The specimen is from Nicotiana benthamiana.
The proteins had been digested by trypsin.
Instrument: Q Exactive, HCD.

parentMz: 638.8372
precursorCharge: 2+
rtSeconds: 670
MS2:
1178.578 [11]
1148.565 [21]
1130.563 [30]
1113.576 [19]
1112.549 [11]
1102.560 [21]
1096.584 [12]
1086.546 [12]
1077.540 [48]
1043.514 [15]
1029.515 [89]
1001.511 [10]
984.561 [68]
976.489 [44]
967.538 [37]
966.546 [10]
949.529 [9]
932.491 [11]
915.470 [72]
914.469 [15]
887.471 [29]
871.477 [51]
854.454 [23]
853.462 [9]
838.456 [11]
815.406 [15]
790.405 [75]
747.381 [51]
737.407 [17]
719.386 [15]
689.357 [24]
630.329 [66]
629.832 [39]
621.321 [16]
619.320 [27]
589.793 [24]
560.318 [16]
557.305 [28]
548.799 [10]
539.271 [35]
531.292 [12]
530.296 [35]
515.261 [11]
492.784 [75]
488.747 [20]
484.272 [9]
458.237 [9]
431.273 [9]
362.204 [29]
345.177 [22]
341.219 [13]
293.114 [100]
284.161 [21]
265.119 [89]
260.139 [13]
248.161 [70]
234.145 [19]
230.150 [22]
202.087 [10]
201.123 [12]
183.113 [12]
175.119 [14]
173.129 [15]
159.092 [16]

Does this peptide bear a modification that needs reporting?
No reportable modification.

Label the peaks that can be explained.
248.161 = y2, 362.204 = y3, 530.296 = y5, 871.477 = y8, 984.561 = y9, 492.784 = y9++, 557.305 = y10++, 293.114 = b2, 619.320 = b5, 747.381 = b6, 915.470 = b8, 458.237 = b8++, 1029.515 = b9, 515.261 = b9++, 1130.563 = b10, 230.150 = y2-H2O, 345.177 = y3-NH3, 853.462 = y8-H2O, 854.454 = y8-NH3, 966.546 = y9-H2O, 967.538 = y9-NH3, 484.272 = y9-NH3++, 1096.584 = y10-NH3, 1112.549 = b10-H2O, 265.119 = a2, 719.386 = a6, 887.471 = a8, 1102.560 = a10, 629.832 = precursor-H2O++, 630.329 = precursor-NH3++

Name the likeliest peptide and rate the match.
YELGRQPANTK 99%